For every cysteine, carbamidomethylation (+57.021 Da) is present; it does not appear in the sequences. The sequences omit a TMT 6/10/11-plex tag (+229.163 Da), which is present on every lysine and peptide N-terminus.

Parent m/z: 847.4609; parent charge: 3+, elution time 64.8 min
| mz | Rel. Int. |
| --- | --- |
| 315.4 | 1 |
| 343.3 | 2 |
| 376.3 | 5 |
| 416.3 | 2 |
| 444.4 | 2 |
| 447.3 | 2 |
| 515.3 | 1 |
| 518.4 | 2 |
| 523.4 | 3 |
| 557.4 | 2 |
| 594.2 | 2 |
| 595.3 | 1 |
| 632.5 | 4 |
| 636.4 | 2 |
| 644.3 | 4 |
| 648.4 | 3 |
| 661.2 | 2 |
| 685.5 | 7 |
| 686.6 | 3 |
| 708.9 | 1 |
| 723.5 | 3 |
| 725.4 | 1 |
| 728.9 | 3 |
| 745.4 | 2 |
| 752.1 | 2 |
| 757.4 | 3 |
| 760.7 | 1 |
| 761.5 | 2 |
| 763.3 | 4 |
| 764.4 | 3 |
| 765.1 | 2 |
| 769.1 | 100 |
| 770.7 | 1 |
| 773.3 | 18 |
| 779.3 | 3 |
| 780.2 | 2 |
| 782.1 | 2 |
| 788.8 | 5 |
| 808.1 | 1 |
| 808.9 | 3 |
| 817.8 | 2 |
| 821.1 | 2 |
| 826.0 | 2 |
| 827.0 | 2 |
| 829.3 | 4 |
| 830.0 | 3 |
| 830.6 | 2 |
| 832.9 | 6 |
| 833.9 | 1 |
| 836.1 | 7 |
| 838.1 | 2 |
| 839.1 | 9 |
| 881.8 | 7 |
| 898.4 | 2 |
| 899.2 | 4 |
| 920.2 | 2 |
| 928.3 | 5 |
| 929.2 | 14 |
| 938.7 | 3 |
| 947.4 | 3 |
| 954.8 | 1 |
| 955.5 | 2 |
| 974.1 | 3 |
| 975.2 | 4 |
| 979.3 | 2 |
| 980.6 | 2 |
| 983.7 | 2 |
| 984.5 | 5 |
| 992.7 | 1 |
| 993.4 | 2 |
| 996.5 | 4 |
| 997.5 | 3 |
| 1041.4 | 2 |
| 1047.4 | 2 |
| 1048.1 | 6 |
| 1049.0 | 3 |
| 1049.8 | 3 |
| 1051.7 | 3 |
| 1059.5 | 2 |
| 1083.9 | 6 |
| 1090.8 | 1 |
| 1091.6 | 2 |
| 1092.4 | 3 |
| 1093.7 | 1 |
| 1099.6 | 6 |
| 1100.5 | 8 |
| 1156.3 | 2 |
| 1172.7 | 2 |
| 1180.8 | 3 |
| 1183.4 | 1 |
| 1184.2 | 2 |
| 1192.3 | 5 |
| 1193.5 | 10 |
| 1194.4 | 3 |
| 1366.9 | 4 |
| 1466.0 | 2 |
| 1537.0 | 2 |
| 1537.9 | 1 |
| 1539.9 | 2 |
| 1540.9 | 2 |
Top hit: unassigned
Precursor neutral mass: 2539.361 Da

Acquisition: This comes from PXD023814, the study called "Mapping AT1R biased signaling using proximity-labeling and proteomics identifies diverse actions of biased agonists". The biological source of the sample is Homo sapiens. Experimental condition: material: cells (streptavidin-enriched proximity-labeled proteins); genotype: doxycycline-inducible AT1R-APEX overexpression; extract: biotin-streptavidin enrichment; method: TMT multiplexed labeling, Orbitrap. Cleaved with trypsin. Fragmentation used: CID. Low-resolution MS/MS; allow 0.5 m/z on fragment masses.